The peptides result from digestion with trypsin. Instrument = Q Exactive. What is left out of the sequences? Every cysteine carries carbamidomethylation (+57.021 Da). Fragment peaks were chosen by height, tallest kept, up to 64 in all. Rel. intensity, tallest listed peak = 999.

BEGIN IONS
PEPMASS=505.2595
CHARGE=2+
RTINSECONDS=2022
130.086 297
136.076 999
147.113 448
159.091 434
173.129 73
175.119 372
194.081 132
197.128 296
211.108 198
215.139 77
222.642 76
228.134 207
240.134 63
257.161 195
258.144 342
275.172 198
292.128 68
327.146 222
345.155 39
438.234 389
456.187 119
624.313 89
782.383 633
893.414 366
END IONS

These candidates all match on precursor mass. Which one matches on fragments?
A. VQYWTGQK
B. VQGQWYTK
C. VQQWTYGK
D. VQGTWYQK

The answer is VQGTWYQK, option D. Matched b and y ions per candidate: 4 for A, 3 for B, 3 for C and 6 for D.

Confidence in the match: almost certain, 99%
Identified fragments: 136.076 imm. Y | 782.383 y6 | 147.113 y1 | 159.091 imm. W | 438.234 y3 | 893.414 y7-NH3 | 258.144 y2-NH3 | 130.086 y1-NH3 | 327.146 int(GTW-H2O) | 228.134 b2 | 211.108 b2-NH3 | 275.172 y2 | 257.161 a3 | 624.313 y4 | 292.128 int(YQ) | 345.155 int(GTW)